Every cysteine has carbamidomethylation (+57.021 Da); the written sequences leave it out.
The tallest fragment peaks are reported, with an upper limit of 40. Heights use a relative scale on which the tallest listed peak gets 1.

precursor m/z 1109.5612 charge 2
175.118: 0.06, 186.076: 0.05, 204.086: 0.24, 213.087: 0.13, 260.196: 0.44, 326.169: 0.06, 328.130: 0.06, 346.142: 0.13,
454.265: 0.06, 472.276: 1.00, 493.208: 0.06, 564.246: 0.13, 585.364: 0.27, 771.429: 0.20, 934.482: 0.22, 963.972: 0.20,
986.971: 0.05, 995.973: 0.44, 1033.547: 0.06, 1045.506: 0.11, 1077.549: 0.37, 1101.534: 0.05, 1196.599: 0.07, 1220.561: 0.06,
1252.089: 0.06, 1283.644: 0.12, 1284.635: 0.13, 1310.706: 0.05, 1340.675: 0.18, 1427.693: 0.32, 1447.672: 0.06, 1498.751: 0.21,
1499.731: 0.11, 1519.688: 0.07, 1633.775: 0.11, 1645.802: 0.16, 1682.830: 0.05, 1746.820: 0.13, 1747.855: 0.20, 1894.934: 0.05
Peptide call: KVPTM[Oxidation]FASGSYVYGELPDLK
P(correct): 99%
Theoretical neutral mass: 2217.1028 Da
Precursor mass error: +2.3 ppm
Backbone bonds with an ion: 14 of 19
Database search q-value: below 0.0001
Order not fixed by the main ion series: P3-M5, G14-E15, P17-D18, L19-K20
Ions assigned:
int(PD)	213.087
y2	260.196
int(LPD)	326.169
int(PTM[Oxidation]-H2O)	328.130
int(PTM[Oxidation])	346.142
y4-H2O	454.265
y4	472.276
int(PTM[Oxidation]F)	493.208
int(PTM[Oxidation]FA)	564.246
y5	585.364
y7	771.429
y8	934.482
y18-CH4SO²⁺	963.972
y18-H2O²⁺	986.971
y18²⁺	995.973
y9	1033.547
y19²⁺	1045.506
prec-CH4SO²⁺	1077.549
y10	1196.599
y11	1283.644
b12	1284.635
y12	1340.675
y13	1427.693
b13	1447.672
y14	1498.751
b15	1633.775
y15	1645.802
b16-CH4SO	1682.830
b16	1746.820

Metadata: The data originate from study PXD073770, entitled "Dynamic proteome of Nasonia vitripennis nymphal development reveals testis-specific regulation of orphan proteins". The biological material was derived from Nasonia vitripennis. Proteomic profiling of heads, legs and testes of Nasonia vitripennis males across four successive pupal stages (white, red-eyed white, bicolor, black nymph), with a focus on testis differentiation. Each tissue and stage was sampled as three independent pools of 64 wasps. Enzymatic digestion was performed using trypsin. Recorded on Q Exactive HF.